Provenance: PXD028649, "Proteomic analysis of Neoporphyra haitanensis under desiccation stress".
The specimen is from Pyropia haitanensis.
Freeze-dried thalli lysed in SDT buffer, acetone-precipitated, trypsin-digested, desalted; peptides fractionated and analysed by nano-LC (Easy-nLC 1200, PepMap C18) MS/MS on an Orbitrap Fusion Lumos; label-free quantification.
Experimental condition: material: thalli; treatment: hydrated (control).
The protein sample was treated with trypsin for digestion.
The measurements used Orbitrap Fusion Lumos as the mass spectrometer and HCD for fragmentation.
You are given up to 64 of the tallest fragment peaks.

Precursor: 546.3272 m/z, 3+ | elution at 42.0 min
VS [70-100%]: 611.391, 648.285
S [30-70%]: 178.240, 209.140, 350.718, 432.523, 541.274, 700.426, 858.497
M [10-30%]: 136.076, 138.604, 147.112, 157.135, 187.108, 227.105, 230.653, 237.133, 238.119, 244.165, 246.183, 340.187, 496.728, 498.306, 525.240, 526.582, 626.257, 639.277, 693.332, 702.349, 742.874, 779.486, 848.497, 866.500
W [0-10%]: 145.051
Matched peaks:
y1: 147.112
y6: 700.426
y6(2+): 350.718
y8: 858.497
b4: 498.306
b5: 611.391
b7: 779.486
b8-18: 848.497
internal ELP: 340.187
Call: IRVELPASAPELITK [fairly confident]
Modified residues: none; Monoisotopic mass: 1635.9560 Da; Precursor error: +2.3 ppm; Explained intensity: 35%; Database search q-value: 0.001; Order taken from the database: I1-E4, P6-A7, S8-A9, P10-T14